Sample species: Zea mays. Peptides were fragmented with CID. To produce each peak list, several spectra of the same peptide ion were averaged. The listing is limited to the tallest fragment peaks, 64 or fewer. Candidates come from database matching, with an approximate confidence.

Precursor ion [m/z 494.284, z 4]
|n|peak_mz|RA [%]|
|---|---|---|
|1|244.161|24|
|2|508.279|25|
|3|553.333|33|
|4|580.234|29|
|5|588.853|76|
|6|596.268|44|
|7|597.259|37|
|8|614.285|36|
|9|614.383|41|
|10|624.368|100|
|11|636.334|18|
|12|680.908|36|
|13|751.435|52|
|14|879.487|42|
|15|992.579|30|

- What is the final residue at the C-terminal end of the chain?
  The residue is lysine (K).

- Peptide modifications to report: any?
  No reportable modification.

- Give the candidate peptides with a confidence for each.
  LNNNGTLAALLQHELKPK [99%]

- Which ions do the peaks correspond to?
  244.161 [y2]; 508.279 [HELK internal]; 553.333 [y9^2+]; 588.853 [y10^2+]; 596.268 [b6-H2O]; 597.259 [b6-NH3]; 614.285 [b6]; 614.383 [y5]; 624.368 [y11^2+]; 680.908 [y12^2+]; 751.435 [y6]; 879.487 [y7]; 992.579 [y8]